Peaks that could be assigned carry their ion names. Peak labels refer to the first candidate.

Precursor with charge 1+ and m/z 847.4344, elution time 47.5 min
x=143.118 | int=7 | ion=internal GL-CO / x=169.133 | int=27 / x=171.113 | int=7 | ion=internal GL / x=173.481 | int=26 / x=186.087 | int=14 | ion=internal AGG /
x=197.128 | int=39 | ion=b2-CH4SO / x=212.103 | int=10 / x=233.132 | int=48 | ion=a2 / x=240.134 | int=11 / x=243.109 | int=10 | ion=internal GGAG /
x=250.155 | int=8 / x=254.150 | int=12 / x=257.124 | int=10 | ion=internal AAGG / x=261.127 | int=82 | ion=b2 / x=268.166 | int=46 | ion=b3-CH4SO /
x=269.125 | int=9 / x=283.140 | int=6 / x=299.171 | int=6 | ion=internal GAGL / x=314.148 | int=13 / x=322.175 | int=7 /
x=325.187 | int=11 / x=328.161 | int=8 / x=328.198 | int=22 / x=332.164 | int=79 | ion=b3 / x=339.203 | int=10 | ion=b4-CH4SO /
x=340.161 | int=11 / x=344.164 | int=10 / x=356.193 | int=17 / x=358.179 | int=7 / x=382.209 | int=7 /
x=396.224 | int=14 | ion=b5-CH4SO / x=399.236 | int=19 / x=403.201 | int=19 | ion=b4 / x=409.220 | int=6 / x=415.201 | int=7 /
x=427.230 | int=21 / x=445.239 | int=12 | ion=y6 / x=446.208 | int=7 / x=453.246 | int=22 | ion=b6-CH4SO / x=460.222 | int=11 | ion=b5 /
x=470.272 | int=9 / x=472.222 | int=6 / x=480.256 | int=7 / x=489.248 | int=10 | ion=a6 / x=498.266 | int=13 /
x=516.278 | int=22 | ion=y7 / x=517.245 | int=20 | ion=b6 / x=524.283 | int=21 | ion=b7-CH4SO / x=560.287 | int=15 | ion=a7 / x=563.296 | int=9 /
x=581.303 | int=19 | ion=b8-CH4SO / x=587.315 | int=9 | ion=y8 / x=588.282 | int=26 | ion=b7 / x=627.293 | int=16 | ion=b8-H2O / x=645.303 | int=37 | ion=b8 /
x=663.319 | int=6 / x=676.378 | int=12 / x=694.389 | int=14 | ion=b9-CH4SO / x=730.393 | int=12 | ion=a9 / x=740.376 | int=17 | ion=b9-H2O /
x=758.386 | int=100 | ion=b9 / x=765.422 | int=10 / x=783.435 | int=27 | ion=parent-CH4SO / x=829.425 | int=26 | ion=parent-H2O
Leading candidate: M[+15.9949]LAAGGAGLA
Probability: 99%
PTMs: oxidation on M1 | Formula: C35H62N10O12S | Matched intensity: 70% | Backbone bonds with an ion: 8 of 9 | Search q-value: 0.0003 | Organism: Homo sapiens | Neutral mass: 846.427 Da

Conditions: The origin of the sample is Homo sapiens. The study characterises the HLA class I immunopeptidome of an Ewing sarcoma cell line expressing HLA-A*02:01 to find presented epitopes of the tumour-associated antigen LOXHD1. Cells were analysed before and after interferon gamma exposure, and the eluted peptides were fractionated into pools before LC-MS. The peptides went into the measurement without being digested by a protease. Mass spectrometer: Orbitrap Fusion.